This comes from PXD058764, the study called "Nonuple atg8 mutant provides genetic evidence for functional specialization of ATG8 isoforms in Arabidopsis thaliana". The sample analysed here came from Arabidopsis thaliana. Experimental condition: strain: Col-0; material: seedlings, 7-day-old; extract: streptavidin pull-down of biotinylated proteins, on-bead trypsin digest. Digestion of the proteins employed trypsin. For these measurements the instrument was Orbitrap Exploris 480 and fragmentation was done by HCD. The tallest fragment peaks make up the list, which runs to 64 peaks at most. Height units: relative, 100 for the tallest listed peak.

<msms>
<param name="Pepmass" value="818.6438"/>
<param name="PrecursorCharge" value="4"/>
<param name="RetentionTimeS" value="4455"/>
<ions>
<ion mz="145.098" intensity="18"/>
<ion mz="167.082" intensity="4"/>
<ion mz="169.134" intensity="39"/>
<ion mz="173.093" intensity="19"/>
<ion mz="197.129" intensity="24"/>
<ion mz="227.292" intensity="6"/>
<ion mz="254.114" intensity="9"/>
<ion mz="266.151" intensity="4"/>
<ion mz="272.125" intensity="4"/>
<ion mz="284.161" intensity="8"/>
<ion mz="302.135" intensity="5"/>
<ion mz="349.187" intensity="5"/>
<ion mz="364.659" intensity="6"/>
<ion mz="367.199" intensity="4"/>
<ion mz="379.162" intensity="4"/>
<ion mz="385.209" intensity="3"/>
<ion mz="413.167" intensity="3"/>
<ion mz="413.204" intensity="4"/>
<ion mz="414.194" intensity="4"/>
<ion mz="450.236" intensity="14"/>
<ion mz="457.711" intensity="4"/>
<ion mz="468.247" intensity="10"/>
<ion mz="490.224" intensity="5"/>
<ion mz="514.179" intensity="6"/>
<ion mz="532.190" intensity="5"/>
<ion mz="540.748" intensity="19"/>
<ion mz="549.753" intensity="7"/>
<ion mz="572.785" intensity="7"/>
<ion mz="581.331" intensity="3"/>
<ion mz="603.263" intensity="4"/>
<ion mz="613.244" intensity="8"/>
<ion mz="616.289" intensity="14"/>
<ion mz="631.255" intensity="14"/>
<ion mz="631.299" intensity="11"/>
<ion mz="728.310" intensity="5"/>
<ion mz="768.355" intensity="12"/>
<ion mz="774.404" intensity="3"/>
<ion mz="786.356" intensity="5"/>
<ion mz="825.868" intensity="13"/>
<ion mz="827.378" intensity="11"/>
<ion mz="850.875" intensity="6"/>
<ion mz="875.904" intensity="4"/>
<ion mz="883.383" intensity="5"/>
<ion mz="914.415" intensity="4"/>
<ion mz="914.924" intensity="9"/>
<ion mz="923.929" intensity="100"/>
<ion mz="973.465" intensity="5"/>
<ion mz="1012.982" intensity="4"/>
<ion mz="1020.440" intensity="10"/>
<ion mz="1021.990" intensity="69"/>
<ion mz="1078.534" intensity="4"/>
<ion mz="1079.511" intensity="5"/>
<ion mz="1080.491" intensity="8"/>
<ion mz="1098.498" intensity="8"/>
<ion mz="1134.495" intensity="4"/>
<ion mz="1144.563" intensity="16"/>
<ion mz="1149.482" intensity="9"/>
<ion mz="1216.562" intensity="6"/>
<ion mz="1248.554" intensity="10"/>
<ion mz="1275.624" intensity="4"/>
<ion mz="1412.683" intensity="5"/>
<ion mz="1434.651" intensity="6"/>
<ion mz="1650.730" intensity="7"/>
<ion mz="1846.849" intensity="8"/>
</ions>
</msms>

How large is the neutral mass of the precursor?
In daltons, 3270.546, from (m/z − 1.00728) × 4.

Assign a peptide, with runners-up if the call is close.
TAEDDVPVSTTIPVPVSESVVEHDHPEEEK
Assignment confidence: 99%

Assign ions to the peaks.
m/z 145.098: a2
m/z 169.134: int(VP-28)
m/z 173.093: b2
m/z 197.129: int(VP)
m/z 266.151: int(PVS-18)
m/z 284.161: int(PVS)
m/z 302.135: b3
m/z 385.209: int(PVST)
m/z 413.204: int(PVSE)
m/z 514.179: b5-18
m/z 532.190: b5
m/z 603.263: a6
m/z 613.244: b6-18
m/z 616.289: y16(3+)
m/z 631.255: b6
m/z 631.299: y5
m/z 728.310: b7
m/z 768.355: y6
m/z 825.868: y14(2+)
m/z 827.378: b8
m/z 883.383: y7
m/z 914.415: b9
m/z 914.924: y16-18(2+)
m/z 923.929: y16(2+)
m/z 973.465: y17(2+)
m/z 1012.982: y18-18(2+)
m/z 1020.440: y8
m/z 1021.990: y18(2+)
m/z 1078.534: y19(2+)
m/z 1098.498: b11-18
m/z 1149.482: y9
m/z 1248.554: y10
m/z 1434.651: y12
m/z 1650.730: y14
m/z 1846.849: y16